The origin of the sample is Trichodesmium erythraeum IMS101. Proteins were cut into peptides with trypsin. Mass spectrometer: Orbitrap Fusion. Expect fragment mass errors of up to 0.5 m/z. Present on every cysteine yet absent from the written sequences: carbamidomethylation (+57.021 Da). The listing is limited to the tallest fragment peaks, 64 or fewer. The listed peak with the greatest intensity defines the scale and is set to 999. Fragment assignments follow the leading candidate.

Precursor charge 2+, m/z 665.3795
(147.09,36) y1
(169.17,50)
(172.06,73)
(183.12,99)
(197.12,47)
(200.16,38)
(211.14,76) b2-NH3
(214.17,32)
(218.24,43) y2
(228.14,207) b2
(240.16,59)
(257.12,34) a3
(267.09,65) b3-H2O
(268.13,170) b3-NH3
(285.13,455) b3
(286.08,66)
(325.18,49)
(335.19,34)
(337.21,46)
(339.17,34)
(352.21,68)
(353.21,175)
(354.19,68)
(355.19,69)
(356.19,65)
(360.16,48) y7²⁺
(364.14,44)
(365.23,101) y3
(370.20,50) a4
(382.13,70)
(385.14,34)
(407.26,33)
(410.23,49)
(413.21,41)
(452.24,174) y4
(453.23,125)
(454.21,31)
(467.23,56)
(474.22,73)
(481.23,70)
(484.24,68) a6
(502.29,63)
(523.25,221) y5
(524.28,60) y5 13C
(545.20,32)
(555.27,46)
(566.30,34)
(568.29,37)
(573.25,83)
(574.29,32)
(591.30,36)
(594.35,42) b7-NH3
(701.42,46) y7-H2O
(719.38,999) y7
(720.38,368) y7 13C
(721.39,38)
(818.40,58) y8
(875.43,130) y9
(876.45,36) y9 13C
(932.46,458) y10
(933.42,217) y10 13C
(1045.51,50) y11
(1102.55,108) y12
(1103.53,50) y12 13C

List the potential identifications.
LNGLGGVPVASFAK - confident

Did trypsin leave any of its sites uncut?
Zero missed sites.

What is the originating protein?
Ferritin and Dps (dps, Q5GMY2), residues 86 to 99.

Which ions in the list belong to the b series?
b2 and b3.

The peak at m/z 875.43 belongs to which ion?
The ion at m/z 875.43 is y9, corresponding to the last 9 residues (GVPVASFAK), charge 1+.